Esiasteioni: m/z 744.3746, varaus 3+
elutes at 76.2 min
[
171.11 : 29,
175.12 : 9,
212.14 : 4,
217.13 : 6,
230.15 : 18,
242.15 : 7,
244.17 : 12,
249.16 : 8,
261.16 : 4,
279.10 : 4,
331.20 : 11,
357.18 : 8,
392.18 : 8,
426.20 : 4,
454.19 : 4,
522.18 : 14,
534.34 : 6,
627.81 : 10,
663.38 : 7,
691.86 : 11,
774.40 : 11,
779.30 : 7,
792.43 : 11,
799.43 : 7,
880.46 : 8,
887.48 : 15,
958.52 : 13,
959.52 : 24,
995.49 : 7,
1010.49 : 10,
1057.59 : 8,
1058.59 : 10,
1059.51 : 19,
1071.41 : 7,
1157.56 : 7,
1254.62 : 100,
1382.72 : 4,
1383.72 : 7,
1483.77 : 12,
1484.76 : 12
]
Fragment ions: 175.12 y1+ | 534.34 y4+ | 663.38 y5+ | 792.43 y6+ | 1010.49 y8+ | 1157.56 y9+ | 1254.62 y10+ | 627.81 y10++ | 1382.72 y11+ | 691.86 y11++ | 1483.77 y12+ | 880.46 y14++ | 995.49 y16++ | 1059.51 y18++ | 171.11 b2+ | 242.15 b3+ | 357.18 b4+ | 454.19 b5-H2O+ | 212.14 int TK-H2O | 230.15 int TK | 279.10 int DY | 392.18 int DYI | 1484.76 y12+ isotope
Candidates:
1. LGADDYITKPFSMEELVFR 0.50
2. IGADDYITKPFSMEELVFR 0.50
Mass alone cannot separate the I and L versions.

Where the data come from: Proteins were cut into peptides with trypsin. Data were collected on Q Exactive HF.